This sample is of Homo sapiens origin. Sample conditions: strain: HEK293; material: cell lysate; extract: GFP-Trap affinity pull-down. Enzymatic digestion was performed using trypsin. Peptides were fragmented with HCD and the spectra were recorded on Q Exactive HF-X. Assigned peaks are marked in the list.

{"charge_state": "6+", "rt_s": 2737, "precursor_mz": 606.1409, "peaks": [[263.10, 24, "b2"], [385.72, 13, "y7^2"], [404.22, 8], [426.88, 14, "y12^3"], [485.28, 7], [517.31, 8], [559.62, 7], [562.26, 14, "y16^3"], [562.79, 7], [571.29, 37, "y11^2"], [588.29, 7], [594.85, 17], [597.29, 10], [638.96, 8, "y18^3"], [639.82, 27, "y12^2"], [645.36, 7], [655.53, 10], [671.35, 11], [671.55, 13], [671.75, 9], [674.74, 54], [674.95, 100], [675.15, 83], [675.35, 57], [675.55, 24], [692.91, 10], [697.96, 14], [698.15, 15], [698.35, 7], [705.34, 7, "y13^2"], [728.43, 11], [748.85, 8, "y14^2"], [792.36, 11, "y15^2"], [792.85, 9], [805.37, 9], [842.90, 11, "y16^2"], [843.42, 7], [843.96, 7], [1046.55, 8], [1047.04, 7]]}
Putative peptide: FDPLLRDSPGRPVPVATETSSMHGANETPSGRPR (high)
Molecular formula: C154H247N49O51S
Explained intensity: 24%
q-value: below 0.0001
From protein: Transforming acidic coiled-coil-containing protein 3 (TACC3, Q9Y6A5)